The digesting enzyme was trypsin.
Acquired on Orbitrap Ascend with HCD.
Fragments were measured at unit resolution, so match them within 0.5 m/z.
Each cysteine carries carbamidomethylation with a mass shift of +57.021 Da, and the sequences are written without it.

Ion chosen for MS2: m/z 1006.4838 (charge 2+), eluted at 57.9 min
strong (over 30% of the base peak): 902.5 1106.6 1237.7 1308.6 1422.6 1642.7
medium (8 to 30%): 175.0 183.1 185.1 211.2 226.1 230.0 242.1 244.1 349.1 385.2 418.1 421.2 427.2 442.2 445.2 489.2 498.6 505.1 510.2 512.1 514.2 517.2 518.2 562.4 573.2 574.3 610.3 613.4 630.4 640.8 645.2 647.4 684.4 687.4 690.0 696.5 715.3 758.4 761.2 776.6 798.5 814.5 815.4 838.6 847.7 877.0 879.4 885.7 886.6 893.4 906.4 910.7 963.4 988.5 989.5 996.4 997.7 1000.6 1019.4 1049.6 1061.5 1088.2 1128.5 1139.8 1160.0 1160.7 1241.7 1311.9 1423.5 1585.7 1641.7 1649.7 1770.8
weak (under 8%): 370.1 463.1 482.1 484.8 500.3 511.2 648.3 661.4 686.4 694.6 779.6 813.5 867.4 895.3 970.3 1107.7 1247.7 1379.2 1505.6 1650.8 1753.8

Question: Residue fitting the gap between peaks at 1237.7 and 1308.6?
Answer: For a gap of 70.9, the match is alanine (A), with residue mass 71.0.

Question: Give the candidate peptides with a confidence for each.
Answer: LQQGYNAMGFSQGGQFLR(+10)
Probability correct: 99%

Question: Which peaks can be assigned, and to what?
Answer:
185.1  y_1
242.1  b_2
370.1  b_3
427.2  b_4
445.2  y_3
573.2  b_5-NH3
630.4  y_5
686.4  b_6-H2O
687.4  y_6
758.4  b_7-NH3
798.5  y_7-NH3
815.4  y_7
902.5  y_8
906.4  b_8
963.4  b_9
997.7  p-H2O^2+
1049.6  y_9
1106.6  y_10
1107.7  y_10 M+1
1237.7  y_11
1308.6  y_12
1422.6  y_13
1423.5  y_13 M+1
1585.7  y_14
1642.7  y_15
1753.8  y_16-NH3
1770.8  y_16